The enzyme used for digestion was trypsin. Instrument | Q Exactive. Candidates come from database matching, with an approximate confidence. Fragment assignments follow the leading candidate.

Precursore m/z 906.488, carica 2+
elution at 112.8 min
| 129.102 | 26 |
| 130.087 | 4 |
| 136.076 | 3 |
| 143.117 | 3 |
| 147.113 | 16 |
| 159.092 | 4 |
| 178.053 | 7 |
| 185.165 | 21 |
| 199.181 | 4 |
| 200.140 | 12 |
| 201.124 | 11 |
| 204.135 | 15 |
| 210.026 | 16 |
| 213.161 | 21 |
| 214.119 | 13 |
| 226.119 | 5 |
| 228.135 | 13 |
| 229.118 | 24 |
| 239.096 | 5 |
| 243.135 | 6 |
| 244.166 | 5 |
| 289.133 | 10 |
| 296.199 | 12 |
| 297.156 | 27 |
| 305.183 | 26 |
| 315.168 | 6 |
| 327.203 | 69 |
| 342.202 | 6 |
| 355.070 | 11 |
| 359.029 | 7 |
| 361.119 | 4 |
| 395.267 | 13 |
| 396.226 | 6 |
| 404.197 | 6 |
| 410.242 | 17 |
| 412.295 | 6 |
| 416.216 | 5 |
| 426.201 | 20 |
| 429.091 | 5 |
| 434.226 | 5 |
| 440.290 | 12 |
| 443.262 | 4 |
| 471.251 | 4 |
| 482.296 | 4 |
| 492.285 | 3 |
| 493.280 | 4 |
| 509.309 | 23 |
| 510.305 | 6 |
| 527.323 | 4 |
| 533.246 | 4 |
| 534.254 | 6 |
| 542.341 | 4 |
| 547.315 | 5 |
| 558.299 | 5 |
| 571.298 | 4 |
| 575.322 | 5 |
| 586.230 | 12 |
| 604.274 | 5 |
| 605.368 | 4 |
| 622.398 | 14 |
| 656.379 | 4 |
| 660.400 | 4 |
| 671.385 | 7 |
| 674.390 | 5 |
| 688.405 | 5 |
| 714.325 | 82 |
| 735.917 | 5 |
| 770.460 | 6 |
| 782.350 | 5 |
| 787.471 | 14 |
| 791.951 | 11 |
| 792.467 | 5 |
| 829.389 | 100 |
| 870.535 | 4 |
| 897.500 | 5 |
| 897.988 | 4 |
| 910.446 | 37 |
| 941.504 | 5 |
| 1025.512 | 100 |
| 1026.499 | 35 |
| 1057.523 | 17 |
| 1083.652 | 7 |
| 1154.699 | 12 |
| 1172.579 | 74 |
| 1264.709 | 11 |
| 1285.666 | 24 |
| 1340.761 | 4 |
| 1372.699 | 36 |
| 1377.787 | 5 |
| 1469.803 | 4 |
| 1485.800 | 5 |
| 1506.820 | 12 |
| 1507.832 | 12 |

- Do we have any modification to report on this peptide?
  Yes. Modification list: carbamidomethylation on C14.

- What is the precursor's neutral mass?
  1810.961 Da; that is (m/z − 1.00728) times 2.

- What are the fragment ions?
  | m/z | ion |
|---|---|
| 829.389 | y7 |
| 1025.512 | y9 |
| 714.325 | y6-H2O |
| 1172.579 | y10 |
| 327.203 | b3 |
| 910.446 | y8-H2O |
| 1372.699 | y12 |
| 297.156 | int. PQA |
| 1285.666 | y11 |
| 509.309 | b5-H2O |
| 185.165 | a2 |
| 213.161 | b2 |
| 426.201 | int. PQAE |
| 787.471 | b7 |
| 622.398 | b6-H2O |
| 228.135 | int. NL |
| 214.119 | int. VN |
| 440.290 | b4 |
| 200.140 | int. NL-CO |
| 586.230 | int. PQAEC[Carbamidomethyl] |
| 201.124 | int. LS |
| 289.133 | int. C[Carbamidomethyl]K |
| 412.295 | a4 |
| 396.226 | int. VPQA |
| 404.197 | y3 |
| 770.460 | b7-NH3 |
| 315.168 | int. NLS |
| 1485.800 | y13 |
| 604.274 | y5 |
| 244.166 | y2 |
| 897.500 | parent-H2O^2 |
| 226.119 | int. PQ |
| 493.280 | int. PVPQA |
| 533.246 | y4 |
| 361.119 | int. AEC[Carbamidomethyl] |
| 897.988 | parent-NH3^2 |
| 527.323 | b5 |

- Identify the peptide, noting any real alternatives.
  LVNLSLFPVPQAEC[Carbamidomethyl]KP
P(correct): 0.99
Likely interfering peptide: VEIEWAGRPLILETGK (2+, m/z 906.01): y1 147.113, y2 204.135, b2 229.118, y3 305.183, b3 342.202, y4 434.226, y6 660.400, y8 870.535, y10 1083.652, y11 1154.699, b11 1264.709, b12 1377.787